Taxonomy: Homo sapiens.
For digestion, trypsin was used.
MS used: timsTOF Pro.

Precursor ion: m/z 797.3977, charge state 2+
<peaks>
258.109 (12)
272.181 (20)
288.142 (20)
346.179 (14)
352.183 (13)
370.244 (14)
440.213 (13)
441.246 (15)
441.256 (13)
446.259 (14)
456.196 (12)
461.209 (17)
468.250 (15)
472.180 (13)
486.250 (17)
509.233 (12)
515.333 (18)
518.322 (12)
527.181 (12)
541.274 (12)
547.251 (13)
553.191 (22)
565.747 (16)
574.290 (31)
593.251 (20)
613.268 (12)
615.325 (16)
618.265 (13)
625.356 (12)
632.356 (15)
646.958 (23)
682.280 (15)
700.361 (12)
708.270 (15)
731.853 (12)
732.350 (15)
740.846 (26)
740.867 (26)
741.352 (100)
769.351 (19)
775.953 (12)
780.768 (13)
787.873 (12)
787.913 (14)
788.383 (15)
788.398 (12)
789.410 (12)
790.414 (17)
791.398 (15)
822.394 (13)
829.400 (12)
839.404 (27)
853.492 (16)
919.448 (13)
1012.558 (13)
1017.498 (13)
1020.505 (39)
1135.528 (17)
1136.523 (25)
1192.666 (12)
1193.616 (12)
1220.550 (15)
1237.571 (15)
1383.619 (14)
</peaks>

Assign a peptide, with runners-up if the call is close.
1. LPFTDTEQEC[Propionamide]LVK, probability 99%

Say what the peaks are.
mz,ion
790.414,y6+
919.448,y7+
1020.505,y8+
1135.528,y9+
1383.619,y11+
740.846,y12++
574.290,b5+
731.853,y12-H2O++
732.350,y12-NH3++
441.246,b4-H2O+
788.383,parent-H2O++

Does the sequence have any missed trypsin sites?
It has none.

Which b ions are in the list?
b5.